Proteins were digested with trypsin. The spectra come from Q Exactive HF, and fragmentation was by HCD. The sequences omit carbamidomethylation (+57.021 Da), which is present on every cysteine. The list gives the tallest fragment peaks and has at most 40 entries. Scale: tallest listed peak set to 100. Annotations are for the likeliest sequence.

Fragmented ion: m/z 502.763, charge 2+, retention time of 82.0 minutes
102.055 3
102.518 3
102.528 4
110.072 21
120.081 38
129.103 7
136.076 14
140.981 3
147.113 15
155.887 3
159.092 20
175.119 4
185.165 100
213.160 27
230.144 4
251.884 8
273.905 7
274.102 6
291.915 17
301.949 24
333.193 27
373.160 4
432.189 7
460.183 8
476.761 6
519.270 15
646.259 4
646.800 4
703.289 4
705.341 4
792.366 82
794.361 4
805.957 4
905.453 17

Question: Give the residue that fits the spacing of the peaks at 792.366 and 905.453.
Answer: Gap 113.087: leucine or isoleucine (L/I), residue mass 113.084.

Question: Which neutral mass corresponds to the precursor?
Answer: It is 1003.511 Da, since (m/z − 1.00728) × 2 gives that value.

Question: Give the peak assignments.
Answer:
ion	m/z
y1	147.113
y2	333.193
y3	519.270
y5	705.341
y6	792.366
y7	905.453
b2	213.160
y1-H2O	129.103
a2	185.165
internal SAD	274.102
internal SADW	460.183
imm(W)	159.092

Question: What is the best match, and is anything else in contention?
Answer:
- VLSADWWK (99%)

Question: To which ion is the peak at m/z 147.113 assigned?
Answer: For m/z 147.113, the assignment is y1: the last residue (K), charge 1+.

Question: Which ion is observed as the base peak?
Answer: m/z 185.165 is a2: the first 2 residues (VL), charge 1+, minus CO.

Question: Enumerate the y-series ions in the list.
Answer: y1, y2, y3, y5, y6 and y7.

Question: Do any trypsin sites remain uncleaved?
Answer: Missed cleavages: none.